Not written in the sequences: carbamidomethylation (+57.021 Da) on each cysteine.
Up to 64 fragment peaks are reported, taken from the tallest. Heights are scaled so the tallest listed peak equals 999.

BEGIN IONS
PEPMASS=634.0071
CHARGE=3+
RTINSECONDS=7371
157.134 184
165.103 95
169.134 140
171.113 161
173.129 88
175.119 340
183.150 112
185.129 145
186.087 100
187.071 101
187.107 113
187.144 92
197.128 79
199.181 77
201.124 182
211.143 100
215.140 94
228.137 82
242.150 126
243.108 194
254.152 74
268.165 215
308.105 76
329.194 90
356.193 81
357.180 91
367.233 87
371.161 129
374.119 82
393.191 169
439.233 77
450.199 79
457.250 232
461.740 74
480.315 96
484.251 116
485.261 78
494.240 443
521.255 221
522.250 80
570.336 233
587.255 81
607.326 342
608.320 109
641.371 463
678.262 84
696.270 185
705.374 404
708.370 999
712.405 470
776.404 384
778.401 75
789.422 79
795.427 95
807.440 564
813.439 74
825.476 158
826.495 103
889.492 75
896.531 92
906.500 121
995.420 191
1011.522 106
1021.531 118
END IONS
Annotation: 175.12 (y1), 393.19 (y3), 521.26 (y4), 705.37 (y6), 776.40 (y7), 889.49 (y8), 243.11 (b3), 371.16 (b4), 484.25 (b5), 1011.52 (b11), 329.19 (y3-64), 457.25 (y4-64), 570.34 (y5-64), 641.37 (y6-64), 712.41 (y7-64), 896.53 (y9-64)
Proposed peptide: GANQLLNASAALAALQAM[Oxidation]R
Est. probability: 99%
PTMs: oxidation on M18
Monoisotopic mass: 1898.9996 Da
Error: -0.1 ppm
Explained intensity: 34%
Bond coverage: 9 of 18
Residues the ladder does not order: G1-N3, L6-A11, A14-L15, A17-M18

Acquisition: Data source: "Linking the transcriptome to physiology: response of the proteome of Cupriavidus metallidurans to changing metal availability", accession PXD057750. The sample material stems from Cupriavidus metallidurans CH34. Conditions of this sample: medium: Tris-buffered mineral salt medium with sodium gluconate. Protease used: trypsin. Instrument: Orbitrap Exploris 480, HCD.